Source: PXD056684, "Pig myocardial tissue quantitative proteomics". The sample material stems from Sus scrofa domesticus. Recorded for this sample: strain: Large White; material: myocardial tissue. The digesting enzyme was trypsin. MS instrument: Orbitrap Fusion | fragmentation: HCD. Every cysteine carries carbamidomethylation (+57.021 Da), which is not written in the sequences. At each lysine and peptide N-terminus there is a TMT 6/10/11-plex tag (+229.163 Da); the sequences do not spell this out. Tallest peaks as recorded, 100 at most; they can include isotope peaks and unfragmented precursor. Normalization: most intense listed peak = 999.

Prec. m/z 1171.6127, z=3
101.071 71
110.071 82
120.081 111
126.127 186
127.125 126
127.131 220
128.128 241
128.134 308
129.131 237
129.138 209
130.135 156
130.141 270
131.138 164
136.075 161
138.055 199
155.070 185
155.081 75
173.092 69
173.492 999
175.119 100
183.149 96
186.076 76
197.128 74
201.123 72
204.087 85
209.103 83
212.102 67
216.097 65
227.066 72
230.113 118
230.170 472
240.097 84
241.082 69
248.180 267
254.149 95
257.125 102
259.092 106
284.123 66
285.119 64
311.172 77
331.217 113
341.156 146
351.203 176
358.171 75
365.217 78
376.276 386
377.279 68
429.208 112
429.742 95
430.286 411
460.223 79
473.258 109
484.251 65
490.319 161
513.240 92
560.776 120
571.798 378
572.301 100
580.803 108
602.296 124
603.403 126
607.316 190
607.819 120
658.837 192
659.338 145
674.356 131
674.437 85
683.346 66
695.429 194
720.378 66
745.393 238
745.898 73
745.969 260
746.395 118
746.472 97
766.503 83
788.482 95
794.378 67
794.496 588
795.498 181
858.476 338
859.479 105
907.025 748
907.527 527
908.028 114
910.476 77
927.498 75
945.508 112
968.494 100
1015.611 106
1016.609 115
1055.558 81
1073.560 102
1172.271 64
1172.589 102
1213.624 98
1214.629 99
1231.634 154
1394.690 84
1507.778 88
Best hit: SLEDALSQSAYITQQAIVAQNAAVQAVTAHAN, probability 90%
Modified residues: only the fixed ones
Formula: C148[13C]4H247N42[15N]O52
Error: +1.5 ppm
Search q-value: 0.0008
Precursor neutral mass: 3511.816 Da
Order taken from the database: S1-L2, E3-D4, S9-A10, T13-A23, V24-Q25, A26-V27, T28-A29, H30-N32
Interpreted peaks: {"101.071": "immonium Q", "110.071": "immonium H", "126.127": "reporter ion", "127.125": "reporter ion", "127.131": "reporter ion", "128.128": "reporter ion", "128.134": "reporter ion", "129.131": "reporter ion", "129.138": "reporter ion", "130.135": "reporter ion", "130.141": "reporter ion", "131.138": "reporter ion", "136.075": "immonium Y", "230.170": "whole tag", "257.125": "y5++", "341.156": "y3", "358.171": "int(TQQ)", "429.208": "int(TQQA)", "430.286": "b2", "513.240": "y5", "674.356": "b4", "683.346": "y7", "745.393": "b5", "746.395": "b5 M+1", "794.378": "y8-NH3", "858.476": "b6", "859.479": "b6 M+1", "910.476": "y9", "927.498": "b7-H2O", "945.508": "b7", "1055.558": "b8-H2O", "1073.560": "b8", "1213.624": "b10-H2O", "1214.629": "b10-H2O M+1", "1231.634": "b10", "1394.690": "b11", "1507.778": "b12"}